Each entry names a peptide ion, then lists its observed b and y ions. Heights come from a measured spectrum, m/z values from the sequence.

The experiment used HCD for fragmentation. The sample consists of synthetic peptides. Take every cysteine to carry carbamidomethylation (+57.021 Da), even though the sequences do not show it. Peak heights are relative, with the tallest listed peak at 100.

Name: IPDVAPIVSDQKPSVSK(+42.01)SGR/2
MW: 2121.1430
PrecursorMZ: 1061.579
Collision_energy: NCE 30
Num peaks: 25
211.144 5 b2
326.171 12 b3
425.239 17 b4
496.277 36 b5
576.310 6 y5
593.329 4 b6
706.413 13 b7
708.876 4 y13 2+
762.410 3 y7
805.482 16 b8
813.944 100 y15 2+
849.463 27 y16 2+
859.463 65 y8
898.997 22 y17 2+
956.510 13 y18 2+
987.558 11 y9
1005.037 45 y19 2+
1007.541 12 b10
1115.617 41 y10
1230.644 12 y11
1263.694 5 b12
1317.676 40 y12
1416.744 18 y13
1626.881 62 y15
1697.918 12 y16

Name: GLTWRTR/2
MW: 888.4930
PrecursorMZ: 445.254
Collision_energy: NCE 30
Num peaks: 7
171.113 100 b2
175.119 75 y1
272.160 25 b3
276.167 50 y2
360.201 75 y5 2+
614.341 25 b5
719.395 25 y5

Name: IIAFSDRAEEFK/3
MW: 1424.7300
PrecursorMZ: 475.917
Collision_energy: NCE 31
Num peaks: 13
147.113 13 y1
227.175 12 b2
294.181 20 y2
298.213 1 b3
390.206 2 y6 2+
423.224 2 y3
491.235 4 y8 2+
564.770 14 y9 2+
600.288 100 y10 2+
656.830 26 y11 2+
779.405 2 y6
981.464 5 y8
1128.532 2 y9